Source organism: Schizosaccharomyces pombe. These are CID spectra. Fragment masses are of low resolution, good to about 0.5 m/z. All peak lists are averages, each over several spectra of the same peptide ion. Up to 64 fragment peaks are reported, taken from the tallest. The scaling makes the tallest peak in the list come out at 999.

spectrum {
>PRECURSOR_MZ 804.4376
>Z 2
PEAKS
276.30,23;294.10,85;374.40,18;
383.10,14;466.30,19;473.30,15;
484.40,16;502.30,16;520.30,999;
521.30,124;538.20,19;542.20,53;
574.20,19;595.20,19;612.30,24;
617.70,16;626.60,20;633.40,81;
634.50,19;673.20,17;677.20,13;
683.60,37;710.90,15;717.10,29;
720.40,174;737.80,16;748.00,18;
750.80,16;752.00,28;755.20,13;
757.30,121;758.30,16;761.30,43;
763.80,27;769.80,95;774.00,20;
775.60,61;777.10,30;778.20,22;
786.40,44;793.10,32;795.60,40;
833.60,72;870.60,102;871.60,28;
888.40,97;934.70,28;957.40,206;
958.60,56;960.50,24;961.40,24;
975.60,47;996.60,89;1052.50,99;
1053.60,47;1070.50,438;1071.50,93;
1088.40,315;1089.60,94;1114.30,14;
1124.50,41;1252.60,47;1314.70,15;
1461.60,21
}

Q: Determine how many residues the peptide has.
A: The peptide has 13 residues.

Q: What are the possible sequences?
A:
1. EIIQQYLSIPEFK: 99%

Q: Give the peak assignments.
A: 276.30 [y2-H2O]; 294.10 [y2]; 520.30 [y4]; 521.30 [y4 iso1]; 612.30 [b5]; 633.40 [y5]; 634.50 [y5 iso1]; 683.60 [y11²⁺]; 720.40 [y6]; 757.30 [b6-H2O]; 775.60 [b6]; 795.60 [prec-H2O²⁺]; 833.60 [y7]; 870.60 [b7-H2O]; 888.40 [b7]; 957.40 [b8-H2O]; 975.60 [b8]; 996.60 [y8]; 1070.50 [b9-H2O]; 1071.50 [b9-H2O iso1]; 1088.40 [b9]; 1089.60 [b9 iso1]; 1124.50 [y9]; 1252.60 [y10]; 1314.70 [b11]

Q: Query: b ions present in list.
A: b5, b6, b7, b8, b9 and b11.

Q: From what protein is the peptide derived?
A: Pre-mRNA-splicing factor 38 (prp38, Q9UUD2), residues 88 to 100.